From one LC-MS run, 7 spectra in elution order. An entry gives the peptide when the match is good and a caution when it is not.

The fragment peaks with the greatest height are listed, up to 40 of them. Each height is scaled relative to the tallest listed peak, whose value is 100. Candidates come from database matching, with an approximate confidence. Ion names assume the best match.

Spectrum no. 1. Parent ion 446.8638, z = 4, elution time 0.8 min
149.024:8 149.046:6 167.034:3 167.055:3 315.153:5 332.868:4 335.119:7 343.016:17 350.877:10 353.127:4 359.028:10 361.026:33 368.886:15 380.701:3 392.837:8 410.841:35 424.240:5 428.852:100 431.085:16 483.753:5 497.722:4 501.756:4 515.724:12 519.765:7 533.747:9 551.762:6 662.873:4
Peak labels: nothing assigned
Best candidate: no peptide assigned

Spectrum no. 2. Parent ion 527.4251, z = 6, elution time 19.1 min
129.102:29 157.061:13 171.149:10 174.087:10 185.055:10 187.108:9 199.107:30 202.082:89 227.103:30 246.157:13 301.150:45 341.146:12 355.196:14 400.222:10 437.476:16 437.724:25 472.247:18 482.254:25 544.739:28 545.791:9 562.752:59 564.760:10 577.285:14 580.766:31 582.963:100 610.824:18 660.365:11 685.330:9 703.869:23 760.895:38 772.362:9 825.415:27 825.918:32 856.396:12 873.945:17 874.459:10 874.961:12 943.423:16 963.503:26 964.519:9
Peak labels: 246.157 y2 | 472.247 y4 | 963.503 y8 | 482.254 y8(2+) | 610.824 y10(2+) | 660.365 y11(2+) | 703.869 y12(2+) | 760.895 y13(2+) | 825.415 y14(2+) | 873.945 y15(2+) | 582.963 y15(3+) | 202.082 b2 | 301.150 b3 | 400.222 b4 | 185.055 b2-NH3 | 577.285 b11-H2O(2+) | 174.087 a2 | 187.108 int VS | 199.107 int PT | 227.103 int PE | 341.146 int PEN | 355.196 int EKP | 825.918 y14(2+)+i
Best candidate: SNVVSPTKNEDNGAPENSVEKPHEKPEAR (confidence 0.90)
PTMs: none
Chemical formula: C131H211N41O50
Mass error: -5.0 ppm
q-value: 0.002

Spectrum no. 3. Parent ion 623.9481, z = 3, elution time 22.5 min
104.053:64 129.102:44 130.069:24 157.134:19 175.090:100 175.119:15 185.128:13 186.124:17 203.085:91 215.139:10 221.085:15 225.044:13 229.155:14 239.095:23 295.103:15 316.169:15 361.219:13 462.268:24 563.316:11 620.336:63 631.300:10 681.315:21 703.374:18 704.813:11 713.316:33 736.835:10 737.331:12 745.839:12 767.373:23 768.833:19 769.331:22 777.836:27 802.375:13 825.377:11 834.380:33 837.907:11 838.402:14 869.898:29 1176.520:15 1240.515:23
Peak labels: nothing assigned
Best candidate: unidentified

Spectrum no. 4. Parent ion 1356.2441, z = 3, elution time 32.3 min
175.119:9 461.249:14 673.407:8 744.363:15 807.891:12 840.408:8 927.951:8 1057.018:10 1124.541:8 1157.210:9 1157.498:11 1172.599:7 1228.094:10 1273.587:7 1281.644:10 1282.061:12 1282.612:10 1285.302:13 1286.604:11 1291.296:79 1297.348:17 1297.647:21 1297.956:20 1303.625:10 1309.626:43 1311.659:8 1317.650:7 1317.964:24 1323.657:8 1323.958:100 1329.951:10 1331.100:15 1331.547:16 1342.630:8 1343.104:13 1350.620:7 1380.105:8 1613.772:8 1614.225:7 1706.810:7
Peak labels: 175.119 y1 | 461.249 y4 | 673.407 y6 | 840.408 y7 | 744.363 b8 | 1309.626 b13 | 807.891 b16(2+) | 1303.625 y12-H3PO4 | 1282.061 y24-H3PO4(2+) | 927.951 b20-H3PO4(2+)
Best candidate: TGGIGDSRPPSFHPHAGGGS(+79.97)QENLDNDTETDS(+79.97)LVSAQR (confidence 0.45); or TGGIGDSRPPSFHPHAGGGSQENLDNDT(+79.97)ETDS(+79.97)LVSAQR (confidence 0.15); or TGGIGDSRPPSFHPHAGGGSQENLDNDTET(+79.97)DS(+79.97)LVSAQR (confidence 0.10); or TGGIGDSRPPSFHPHAGGGS(+79.97)QENLDNDTET(+79.97)DSLVSAQR (confidence 0.05)

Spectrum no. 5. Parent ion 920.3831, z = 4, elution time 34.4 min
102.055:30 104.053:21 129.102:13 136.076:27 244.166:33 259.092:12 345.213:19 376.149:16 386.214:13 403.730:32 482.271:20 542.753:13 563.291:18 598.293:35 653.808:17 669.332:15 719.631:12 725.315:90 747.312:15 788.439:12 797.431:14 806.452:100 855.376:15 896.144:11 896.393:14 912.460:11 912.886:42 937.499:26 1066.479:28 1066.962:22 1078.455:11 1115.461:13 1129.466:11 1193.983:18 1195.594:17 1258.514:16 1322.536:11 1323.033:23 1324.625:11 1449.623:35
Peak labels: 244.166 y2 | 345.213 y3 | 482.271 y4 | 806.452 y7 | 403.730 y7(2+) | 937.499 y8 | 1195.594 y10 | 1324.625 y11 | 1115.461 y18(2+) | 386.214 b3 | 598.293 b5 | 669.332 b6 | 797.431 b7 | 912.460 b8 | 542.753 b10(2+) | 1449.623 b13 | 725.315 b13(2+) | 855.376 b15(2+) | 912.886 b16(2+) | 129.102 y1-H2O | 788.439 y7-H2O | 653.808 y11-H2O(2+) | 1066.479 b10-H2O | 1078.455 b19-H3PO4(2+) | 1322.536 b23-H3PO4(2+) | 259.092 int EE | 376.149 int YDP | 563.291 int PQVHT | 102.055 E immonium | 104.053 M immonium | 136.076 Y immonium | 1323.033 b23-H3PO4(2+)+i
Best candidate: TRQPDAKDGDSYDPYDFS(+79.97)DTEEEMPQVHTPK (confidence 0.80); or TRQPDAKDGDSYDPYDFSDT(+79.97)EEEMPQVHTPK (confidence 0.20)

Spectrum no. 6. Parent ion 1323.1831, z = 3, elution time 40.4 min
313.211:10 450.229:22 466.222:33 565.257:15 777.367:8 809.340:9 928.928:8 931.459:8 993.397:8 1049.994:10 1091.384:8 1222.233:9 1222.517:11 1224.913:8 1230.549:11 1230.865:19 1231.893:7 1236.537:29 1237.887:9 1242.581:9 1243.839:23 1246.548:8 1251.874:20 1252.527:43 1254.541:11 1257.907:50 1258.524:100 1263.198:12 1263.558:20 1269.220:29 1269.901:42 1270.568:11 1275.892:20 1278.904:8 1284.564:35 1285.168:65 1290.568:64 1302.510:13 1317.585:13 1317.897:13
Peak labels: nothing assigned
Best candidate: none found

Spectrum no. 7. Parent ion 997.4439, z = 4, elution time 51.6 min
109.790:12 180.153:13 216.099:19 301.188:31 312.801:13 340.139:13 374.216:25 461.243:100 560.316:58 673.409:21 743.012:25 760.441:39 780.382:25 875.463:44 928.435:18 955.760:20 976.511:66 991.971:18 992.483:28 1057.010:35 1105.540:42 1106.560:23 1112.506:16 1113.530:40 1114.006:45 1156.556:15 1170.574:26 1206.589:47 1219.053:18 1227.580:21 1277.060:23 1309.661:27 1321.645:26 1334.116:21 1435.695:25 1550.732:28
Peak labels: 374.216 y3 | 461.243 y4 | 560.316 y5 | 673.409 y6 | 760.441 y7 | 875.463 y8 | 976.511 y9 | 1105.540 y10 | 1206.589 y11 | 1321.645 y12 | 1435.695 y13 | 216.099 b3 | 1219.053 b24(2+) | 991.971 b21-H3PO4(2+) | 1113.530 b23-H3PO4(2+) | 1227.580 b25-H3PO4(2+)
Best candidate: TGGIGDS(+79.97)RPPSFHPHAGGGSQENLDNDTETDSLVSAQR (confidence 0.35); or TGGIGDSRPPS(+79.97)FHPHAGGGSQENLDNDTETDSLVSAQR (confidence 0.35); or TGGIGDSRPPSFHPHAGGGS(+79.97)QENLDNDTETDSLVSAQR (confidence 0.15)

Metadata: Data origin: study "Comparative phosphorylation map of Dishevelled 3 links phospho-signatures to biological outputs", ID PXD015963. The biological source of the sample is Homo sapiens. The study maps phosphorylation of human DVL3 induced by eight kinases (CK1ε, NEK2, PLK1, CK2α, RIPK4, PKCδ, TTBK2, Aurora A) to link phospho-signatures to function. FLAG-DVL3 was overexpressed in HEK293T cells alone (two controls per experiment) or with one kinase in three independent experiments. Immunoprecipitated DVL3 was analysed both unenriched (site occupancy) and after TiO2 phosphopeptide enrichment. Sample details: strain: HEK293T; material: cells, anti-FLAG immunoprecipitate (DVL3 gel band); genotype: FLAG-DVL3 overexpression; treatment: CK2α co-expression; extract: TiO2 phosphopeptide enrichment. The sample was digested using trypsin. Instrument = LTQ Orbitrap Elite; fragmentation = HCD.